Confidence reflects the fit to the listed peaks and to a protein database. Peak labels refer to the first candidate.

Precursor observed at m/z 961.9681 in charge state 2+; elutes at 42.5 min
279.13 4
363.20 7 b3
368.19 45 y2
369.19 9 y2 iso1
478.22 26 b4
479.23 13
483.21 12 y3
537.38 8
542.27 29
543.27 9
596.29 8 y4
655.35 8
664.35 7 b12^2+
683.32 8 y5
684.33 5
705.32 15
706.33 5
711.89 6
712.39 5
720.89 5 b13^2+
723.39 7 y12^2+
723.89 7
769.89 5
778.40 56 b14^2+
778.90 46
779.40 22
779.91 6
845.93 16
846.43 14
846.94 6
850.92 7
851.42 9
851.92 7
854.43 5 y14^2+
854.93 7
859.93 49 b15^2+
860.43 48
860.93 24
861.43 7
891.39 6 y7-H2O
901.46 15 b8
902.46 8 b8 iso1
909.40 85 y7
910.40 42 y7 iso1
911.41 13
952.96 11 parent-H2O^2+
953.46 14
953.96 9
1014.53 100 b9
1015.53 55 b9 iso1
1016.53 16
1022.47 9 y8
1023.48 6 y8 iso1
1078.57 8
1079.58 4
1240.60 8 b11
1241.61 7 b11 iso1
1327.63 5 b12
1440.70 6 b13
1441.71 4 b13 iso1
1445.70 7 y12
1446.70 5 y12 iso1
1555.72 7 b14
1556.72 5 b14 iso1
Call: TNFDPRGLLPESLDYW
Probability: 0.99
Also possible: none
Mods: none | Formula: C89H127N21O27 | Error: +0.3 ppm | Cleavages seen: 10 of 15 | From protein: Carbonic anhydrase 2 (CA2, P00918) | Measured neutral mass: 1921.922 Da | Residues the ladder does not order: T1-N2, P5-L8, P10-E11

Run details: Organism: Homo sapiens. Sample conditions: material: neural retina; clinical group: healthy (no visual impairment). Protease for the digest: chymotrypsin. The data come from timsTOF Pro 2. MS2 resolution: low (0.5 m/z tolerance).